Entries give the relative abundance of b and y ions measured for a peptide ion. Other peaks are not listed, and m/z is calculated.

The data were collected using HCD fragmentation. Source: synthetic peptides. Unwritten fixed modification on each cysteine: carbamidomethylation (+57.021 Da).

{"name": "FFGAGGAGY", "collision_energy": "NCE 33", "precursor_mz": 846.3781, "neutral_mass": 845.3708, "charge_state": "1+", "msms": [[182.081, 19, "y(1)"], [239.103, 52, "y(2)"], [295.144, 39, "b(2)"], [310.140, 15, "y(3)"], [352.166, 100, "b(3)"], [367.161, 6, "y(4)"], [423.203, 5, "b(4)"], [424.183, 14, "y(5)"], [480.224, 5, "b(5)"], [495.220, 5, "y(6)"], [537.246, 8, "b(6)"], [552.241, 10, "y(7)"], [608.283, 6, "b(7)"], [665.304, 2, "b(8)"], [699.310, 4, "y(8)"]]}

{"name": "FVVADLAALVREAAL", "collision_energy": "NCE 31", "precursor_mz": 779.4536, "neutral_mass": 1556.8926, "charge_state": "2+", "msms": [[132.102, 15, "y(1)"], [247.144, 100, "b(2)"], [346.213, 31, "b(3)"], [532.277, 14, "b(5)"], [559.320, 32, "y(5)"], [658.388, 38, "y(6)"], [771.472, 31, "y(7)"], [842.509, 61, "y(8)"], [913.547, 71, "y(9)"], [1026.631, 31, "y(10)"], [1141.658, 37, "y(11)"], [1212.695, 49, "y(12)"], [1311.763, 40, "y(13)"]]}

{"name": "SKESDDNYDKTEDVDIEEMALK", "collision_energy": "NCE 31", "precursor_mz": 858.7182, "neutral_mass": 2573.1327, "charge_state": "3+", "msms": [[147.113, 72, "y(1)"], [173.092, 14, "b(3)²⁺"], [216.134, 100, "b(2)"], [260.197, 52, "y(2)"], [331.234, 39, "y(3)"], [345.177, 48, "b(3)"], [432.209, 11, "b(4)"], [462.274, 44, "y(4)"], [547.236, 22, "b(5)"], [591.317, 32, "y(5)"], [662.263, 16, "b(6)"], [706.794, 19, "b(12)²⁺"], [760.879, 14, "y(13)²⁺"], [764.308, 26, "b(13)²⁺"], [813.842, 11, "b(14)²⁺"], [833.444, 42, "y(7)"], [871.355, 35, "b(15)²⁺"], [927.897, 13, "b(16)²⁺"], [948.471, 74, "y(8)"], [956.946, 16, "y(16)²⁺"], [1014.459, 13, "y(17)²⁺"], [1047.539, 34, "y(9)"], [1054.396, 25, "b(9)"], [1056.940, 19, "b(18)²⁺"], [1071.973, 9, "y(18)²⁺"], [1115.489, 39, "y(19)²⁺"], [1162.566, 42, "y(10)"], [1180.010, 49, "y(20)²⁺"], [1182.491, 14, "b(10)"], [1291.609, 31, "y(11)"], [1392.656, 42, "y(12)"], [1520.751, 12, "y(13)"], [1635.778, 11, "y(14)"]]}

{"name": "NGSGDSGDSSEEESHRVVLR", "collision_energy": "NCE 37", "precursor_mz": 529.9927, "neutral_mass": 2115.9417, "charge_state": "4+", "msms": [[172.072, 19, "b(2)"], [175.119, 31, "y(1)"], [433.770, 28, "y(7)²⁺"], [486.340, 7, "y(4)"], [498.291, 38, "y(8)²⁺"], [562.812, 65, "y(9)²⁺"], [627.333, 67, "y(10)²⁺"], [648.284, 8, "b(19)³⁺"], [670.849, 89, "y(11)²⁺"], [714.365, 100, "y(12)²⁺"], [771.879, 40, "y(13)²⁺"], [800.390, 54, "y(14)²⁺"], [843.906, 34, "y(15)²⁺"], [901.419, 12, "y(16)²⁺"], [929.930, 9, "y(17)²⁺"]]}

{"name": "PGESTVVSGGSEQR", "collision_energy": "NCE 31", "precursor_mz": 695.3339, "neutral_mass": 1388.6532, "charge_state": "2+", "msms": [[155.081, 16, "b(2)"], [175.119, 11, "y(1)"], [284.124, 32, "b(3)"], [303.178, 10, "y(2)"], [371.156, 18, "b(4)"], [472.204, 16, "b(5)"], [571.272, 15, "b(6)"], [670.341, 14, "b(7)"], [720.327, 99, "y(7)"], [819.396, 100, "y(8)"], [918.464, 30, "y(9)"], [1019.512, 24, "y(10)"], [1106.544, 14, "y(11)"], [1292.608, 10, "y(13)"]]}

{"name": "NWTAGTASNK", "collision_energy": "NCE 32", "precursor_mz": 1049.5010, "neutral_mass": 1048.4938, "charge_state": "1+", "msms": [[147.113, 14, "y(1)"], [261.156, 15, "y(2)"], [301.130, 37, "b(2)"], [348.188, 37, "y(3)"], [402.177, 15, "b(3)"], [419.225, 74, "y(4)"], [520.273, 41, "y(5)"], [577.294, 100, "y(6)"], [648.331, 60, "y(7)"], [749.379, 60, "y(8)"]]}

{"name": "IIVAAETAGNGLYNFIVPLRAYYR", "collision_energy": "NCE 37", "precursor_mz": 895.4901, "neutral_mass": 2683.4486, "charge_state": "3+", "msms": [[175.119, 39, "y(1)"], [227.175, 100, "b(2)"], [326.244, 29, "b(3)"], [397.281, 6, "b(4)"], [421.238, 4, "y(6)²⁺"], [468.318, 3, "b(5)"], [469.764, 7, "y(7)²⁺"], [501.246, 4, "y(3)"], [519.298, 5, "y(8)²⁺"], [572.283, 9, "y(4)"], [575.840, 6, "y(9)²⁺"], [649.374, 8, "y(10)²⁺"], [706.396, 6, "y(11)²⁺"], [787.928, 10, "y(12)²⁺"], [872.980, 15, "y(14)²⁺"], [930.002, 10, "y(15)²⁺"], [938.521, 14, "y(7)"], [958.513, 43, "y(16)²⁺"], [994.031, 27, "y(17)²⁺"], [1044.555, 43, "y(18)²⁺"], [1109.076, 25, "y(19)²⁺"], [1110.615, 4, "b(12)"], [1144.595, 27, "y(20)²⁺"], [1180.113, 26, "y(21)²⁺"], [1229.647, 20, "y(22)²⁺"]]}